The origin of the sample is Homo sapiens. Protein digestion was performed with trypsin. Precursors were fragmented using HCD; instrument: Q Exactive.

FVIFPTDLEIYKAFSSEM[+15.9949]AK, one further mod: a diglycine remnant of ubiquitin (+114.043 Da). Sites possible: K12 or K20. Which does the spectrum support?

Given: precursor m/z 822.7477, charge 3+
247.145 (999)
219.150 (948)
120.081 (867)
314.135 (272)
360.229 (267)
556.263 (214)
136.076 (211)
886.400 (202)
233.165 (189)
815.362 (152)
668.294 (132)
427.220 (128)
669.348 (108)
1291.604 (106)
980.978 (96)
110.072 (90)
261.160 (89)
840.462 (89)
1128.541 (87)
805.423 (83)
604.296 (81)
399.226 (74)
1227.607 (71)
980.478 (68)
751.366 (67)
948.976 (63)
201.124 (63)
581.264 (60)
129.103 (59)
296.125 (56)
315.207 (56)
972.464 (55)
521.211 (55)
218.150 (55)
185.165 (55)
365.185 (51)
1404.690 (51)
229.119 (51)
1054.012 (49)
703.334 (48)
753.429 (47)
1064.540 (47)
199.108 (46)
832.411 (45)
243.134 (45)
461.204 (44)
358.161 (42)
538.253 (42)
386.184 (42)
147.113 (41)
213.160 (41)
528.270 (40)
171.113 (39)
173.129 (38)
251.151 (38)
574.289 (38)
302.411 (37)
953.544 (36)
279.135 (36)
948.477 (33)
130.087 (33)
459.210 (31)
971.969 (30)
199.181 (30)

The observation of y(6) at 668.294, y(7) at 815.362 and y(8) at 886.400 is consistent with K12 and inconsistent with K20. Modification site K12, peptide FVIFPTDLEIYK[+114.0429]AFSSEM[+15.9949]AK.

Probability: 0.99
Assignments: 247.15 = b(2) | 219.15 = a(2) | 120.08 = imm F | 314.14 = int. PTD | 360.23 = b(3) | 556.26 = y(9)-NH3++ | 136.08 = imm Y | 886.40 = y(8) | 233.17 = int. IF-CO | 815.36 = y(7) | 668.29 = y(6) | 427.22 = int. PTDL | 669.35 = int. PTDLEI | 1291.60 = y(10) | 980.98 = y(16)++ 13C | 261.16 = int. IF | 1128.54 = y(9) | 604.30 = y(6)-CH4SO | 1227.61 = y(10)-CH4SO | 980.48 = y(16)++ | 751.37 = y(7)-CH4SO | 948.98 = y(16)-CH4SO++ 13C | 201.12 = y(2)-NH3 | 581.26 = y(5) | 129.10 = y(1)-H2O | 296.13 = int. PTD-H2O | 972.46 = y(16)-NH3++ 13C | 218.15 = y(2) | 185.17 = int. VI-CO | 365.19 = y(3) | 1404.69 = y(11) | 229.12 = int. DL | 1054.01 = y(17)++ | 1064.54 = y(9)-CH4SO | 199.11 = int. PT | 243.13 = int. LE | 461.20 = int. FPTD | 358.16 = int. DLE | 147.11 = y(1) | 213.16 = int. VI | 171.11 = int. PT-CO | 948.48 = y(16)-CH4SO++ | 130.09 = y(1)-NH3 | 459.21 = int. TDLE | 971.97 = y(16)-NH3++